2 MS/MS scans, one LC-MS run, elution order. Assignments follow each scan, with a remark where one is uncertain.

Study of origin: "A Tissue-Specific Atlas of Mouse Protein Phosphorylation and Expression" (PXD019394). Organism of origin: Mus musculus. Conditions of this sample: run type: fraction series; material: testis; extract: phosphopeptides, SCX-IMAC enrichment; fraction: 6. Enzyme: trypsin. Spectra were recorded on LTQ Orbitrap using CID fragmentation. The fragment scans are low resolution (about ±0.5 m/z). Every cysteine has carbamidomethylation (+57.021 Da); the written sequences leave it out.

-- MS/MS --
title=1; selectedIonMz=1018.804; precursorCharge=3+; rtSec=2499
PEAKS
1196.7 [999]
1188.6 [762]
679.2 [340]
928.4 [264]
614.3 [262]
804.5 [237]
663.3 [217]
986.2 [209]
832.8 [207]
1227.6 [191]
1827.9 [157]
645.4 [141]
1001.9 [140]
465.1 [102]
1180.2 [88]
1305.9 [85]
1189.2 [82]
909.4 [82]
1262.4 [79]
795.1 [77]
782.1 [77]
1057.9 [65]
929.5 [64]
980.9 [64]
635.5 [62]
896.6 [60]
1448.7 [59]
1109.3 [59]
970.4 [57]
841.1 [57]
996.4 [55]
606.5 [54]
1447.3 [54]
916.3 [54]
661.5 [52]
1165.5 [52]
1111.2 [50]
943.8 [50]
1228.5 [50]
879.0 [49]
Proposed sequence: GLP[+15.9949]GPPGAP[+15.9949]GPQGFQGPPGEP[+15.9949]GEP[+15.9949]GGSGPMGPR (prob. 15%); else GLPGPP[+15.9949]GAP[+15.9949]GPQGFQGPPGEP[+15.9949]GEP[+15.9949]GGSGPMGPR (prob. 15%); else GLP[+15.9949]GPP[+15.9949]GAPGPQGFQGPPGEP[+15.9949]GEP[+15.9949]GGSGPMGPR (prob. 5%)
These differ only in where the modification sits.
Marked peaks, assuming the first:
y6 614.3
y10 928.4
y10++ 465.1
y13 1227.6
y14++ 679.2
y17++ 804.5
y18++ 832.8
y20++ 970.4
y25++ 1196.7
b8 663.3
b20 1827.9
b8-H2O 645.4
b19-H2O++ 841.1
y10 13C 929.5
y13 13C 1228.5

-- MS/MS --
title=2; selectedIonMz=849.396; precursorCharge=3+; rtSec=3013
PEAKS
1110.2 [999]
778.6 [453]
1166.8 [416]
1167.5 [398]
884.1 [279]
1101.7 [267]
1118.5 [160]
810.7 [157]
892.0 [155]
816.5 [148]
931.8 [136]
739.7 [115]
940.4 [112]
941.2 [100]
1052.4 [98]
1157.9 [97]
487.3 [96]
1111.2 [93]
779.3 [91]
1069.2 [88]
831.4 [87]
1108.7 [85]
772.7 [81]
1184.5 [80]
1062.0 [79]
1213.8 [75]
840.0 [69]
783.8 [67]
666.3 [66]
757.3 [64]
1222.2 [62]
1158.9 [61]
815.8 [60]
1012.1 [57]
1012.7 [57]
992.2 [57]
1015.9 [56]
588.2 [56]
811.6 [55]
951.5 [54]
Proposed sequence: LVNPLELGNS[+79.9663]SS[+79.9663]QDEITTPSRK as its M+1 isotope (prob. 15%); else LVNPLELGNSS[+79.9663]S[+79.9663]QDEITTPSRK as its M+1 isotope (prob. 10%); else LVNPLELGNS[+79.9663]S[+79.9663]SQDEITTPSRK as its M+1 isotope (prob. 10%); else LVNPLELGNS[+79.9663]SSQDEITT[+79.9663]PSRK as its M+1 isotope (prob. 5%)
These differ only in where the modification sits.
Marked peaks, assuming the first:
y4 487.3
y5 588.2
y15++ 884.1
y16++ 940.4
y19++ 1110.2
y20++ 1166.8
y20+++ 778.6
b6 666.3
b7 779.3
y18-H3PO4++ 1012.7
parent-H3PO4+++ 816.5